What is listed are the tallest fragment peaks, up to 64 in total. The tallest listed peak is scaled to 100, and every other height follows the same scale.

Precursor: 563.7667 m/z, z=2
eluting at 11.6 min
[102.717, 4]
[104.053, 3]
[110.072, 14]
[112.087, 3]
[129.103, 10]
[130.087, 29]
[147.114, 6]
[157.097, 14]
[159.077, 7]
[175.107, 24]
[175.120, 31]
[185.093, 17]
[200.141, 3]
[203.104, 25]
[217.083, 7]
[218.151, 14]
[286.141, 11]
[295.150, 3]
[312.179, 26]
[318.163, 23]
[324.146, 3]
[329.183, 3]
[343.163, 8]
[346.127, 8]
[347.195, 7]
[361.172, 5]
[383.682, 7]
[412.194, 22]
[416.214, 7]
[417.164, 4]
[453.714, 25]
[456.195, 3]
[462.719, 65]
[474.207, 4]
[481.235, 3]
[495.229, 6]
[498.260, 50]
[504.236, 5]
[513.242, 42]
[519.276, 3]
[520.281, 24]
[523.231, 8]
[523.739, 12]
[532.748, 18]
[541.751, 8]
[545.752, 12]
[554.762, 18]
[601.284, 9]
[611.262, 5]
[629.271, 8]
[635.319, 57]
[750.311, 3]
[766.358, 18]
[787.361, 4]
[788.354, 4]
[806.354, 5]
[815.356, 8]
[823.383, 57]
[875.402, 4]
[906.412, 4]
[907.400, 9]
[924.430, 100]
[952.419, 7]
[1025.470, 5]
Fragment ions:
| m/z | ion |
|---|---|
| 104.053 | imm(M) |
| 110.072 | imm(H) |
| 112.087 | imm(R-NH3) |
| 159.077 | internal TG |
| 175.107 | a2 |
| 175.120 | y1 |
| 185.093 | b2-H2O |
| 203.104 | b2 |
| 286.141 | b3-H2O |
| 295.150 | y2-NH3 |
| 312.179 | y2 |
| 318.163 | y4^2 |
| 324.146 | internal HW |
| 343.163 | b4-H2O |
| 361.172 | b4 |
| 383.682 | y5^2 |
| 412.194 | y6^2 |
| 453.714 | y7-H2O^2 |
| 462.719 | y7^2 |
| 474.207 | b5-H2O |
| 481.235 | y3-NH3 |
| 498.260 | y3 |
| 504.236 | y8-H2O^2 |
| 513.242 | y8^2 |
| 554.762 | precursor-H2O^2 |
| 611.262 | b6-H2O |
| 629.271 | b6 |
| 635.319 | y4 |
| 766.358 | y5 |
| 787.361 | a7 |
| 806.354 | y6-NH3 |
| 815.356 | b7 |
| 823.383 | y6 |
| 906.412 | y7-H2O |
| 907.400 | y7-NH3 |
| 924.430 | y7 |
| 952.419 | b8 |
| 1025.470 | y8 |
Candidates:
1) TTTGMHWHR	99%
PTMs: none; Theoretical neutral mass: 1125.5138 Da; Cleavages seen: 8 of 8; Observed mass: 1125.519 Da; Stretches of unproven order: none

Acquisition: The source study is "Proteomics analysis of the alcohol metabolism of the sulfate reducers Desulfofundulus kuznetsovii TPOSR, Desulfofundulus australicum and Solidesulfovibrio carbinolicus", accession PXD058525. Conditions of this sample: material: cells; genotype: wild type; treatment: electron donor: methanol; dose: 20 mM; medium: sulfate basal medium with cobalt and vitamin B12; time: mid-exponential phase. The digest was prepared with trypsin. Fragmentation: HCD; instrument: Orbitrap Exploris 480.